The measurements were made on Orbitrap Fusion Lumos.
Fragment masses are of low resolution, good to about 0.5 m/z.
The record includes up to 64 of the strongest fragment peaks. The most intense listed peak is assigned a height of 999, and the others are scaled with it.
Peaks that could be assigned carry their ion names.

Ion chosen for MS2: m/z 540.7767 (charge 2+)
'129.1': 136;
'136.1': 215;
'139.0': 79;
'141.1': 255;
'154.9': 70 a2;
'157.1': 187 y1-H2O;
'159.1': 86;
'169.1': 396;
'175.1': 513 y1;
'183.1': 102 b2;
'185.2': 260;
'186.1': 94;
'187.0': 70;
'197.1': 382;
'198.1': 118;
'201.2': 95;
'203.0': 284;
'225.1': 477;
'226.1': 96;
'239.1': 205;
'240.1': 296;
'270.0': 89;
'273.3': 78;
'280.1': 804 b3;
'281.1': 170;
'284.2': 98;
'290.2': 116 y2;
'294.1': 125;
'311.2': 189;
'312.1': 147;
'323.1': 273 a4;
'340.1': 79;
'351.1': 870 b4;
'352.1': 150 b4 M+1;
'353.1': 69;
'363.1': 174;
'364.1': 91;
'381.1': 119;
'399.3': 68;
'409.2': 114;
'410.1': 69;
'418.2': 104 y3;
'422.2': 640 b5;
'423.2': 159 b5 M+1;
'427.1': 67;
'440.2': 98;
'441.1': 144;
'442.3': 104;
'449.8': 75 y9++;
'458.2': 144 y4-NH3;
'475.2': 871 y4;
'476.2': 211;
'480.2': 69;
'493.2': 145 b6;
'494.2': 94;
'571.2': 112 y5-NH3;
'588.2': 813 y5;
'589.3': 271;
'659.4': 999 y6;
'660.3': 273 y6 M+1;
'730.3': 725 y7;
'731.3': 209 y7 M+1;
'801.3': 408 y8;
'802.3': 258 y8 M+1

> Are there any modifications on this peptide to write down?
Yes, specifically ammonia loss on the N-terminus.

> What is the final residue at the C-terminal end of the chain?
The residue is arginine (R).

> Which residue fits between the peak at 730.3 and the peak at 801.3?
Gap 71.0: alanine (A), residue mass 71.0.

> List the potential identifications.
1) (-nh3)-QAPAAALGQDR (99%)

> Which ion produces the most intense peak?
That's y6 at m/z 659.4, in other words the last 6 residues (ALGQDR), charge 1+.

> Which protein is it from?
Emerin (Emd, O08579), residues 212 to 222.

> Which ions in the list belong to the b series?
b2, b3, b4, b5 and b6.

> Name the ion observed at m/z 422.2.
Assignment for m/z 422.2: b5, i.e. the first 5 residues (QAPAA), charge 1+.